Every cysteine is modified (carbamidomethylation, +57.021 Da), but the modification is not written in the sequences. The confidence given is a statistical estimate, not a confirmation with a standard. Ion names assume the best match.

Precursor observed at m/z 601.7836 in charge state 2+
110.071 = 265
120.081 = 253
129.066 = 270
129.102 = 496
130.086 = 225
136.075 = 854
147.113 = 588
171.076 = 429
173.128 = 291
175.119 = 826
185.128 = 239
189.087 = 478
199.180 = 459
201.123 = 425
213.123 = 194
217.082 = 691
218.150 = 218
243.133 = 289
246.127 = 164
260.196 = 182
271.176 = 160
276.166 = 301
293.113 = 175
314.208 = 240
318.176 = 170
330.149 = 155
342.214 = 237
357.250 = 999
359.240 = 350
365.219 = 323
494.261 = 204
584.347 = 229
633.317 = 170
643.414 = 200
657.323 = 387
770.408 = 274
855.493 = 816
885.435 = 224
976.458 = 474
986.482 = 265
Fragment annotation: 147.11 is y1 +K, 218.15 is y2 +A, 365.22 is y3 +F, 494.26 is y4 +E, 657.32 is y5 +Y, 770.41 is y6 +L, 885.44 is y7 +D, 986.48 is y8 +T, 217.08 is b2 +TD, 129.10 is y1-H2O, 130.09 is y1-NH3, 201.12 is y2-NH3, 189.09 is a2, 120.08 is imm F, 136.08 is imm Y
Possible sequences: {"TDTDLYEFAK": "near certain"}
Modified residues: none; Theoretical neutral mass: 1201.5503 Da; Error: +2.0 ppm; Share of listed intensity explained: 42%; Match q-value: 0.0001; Observed mass: 1201.553 Da; Order taken from the database: T1-D2

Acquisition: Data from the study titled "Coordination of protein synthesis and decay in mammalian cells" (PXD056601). In terms of species, the sample is from Mus musculus. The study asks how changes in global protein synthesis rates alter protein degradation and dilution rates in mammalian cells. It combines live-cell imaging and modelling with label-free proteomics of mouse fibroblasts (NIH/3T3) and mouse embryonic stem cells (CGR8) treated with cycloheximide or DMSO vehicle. Protein cleavage by trypsin. Measured on Orbitrap Exploris 480 (HCD).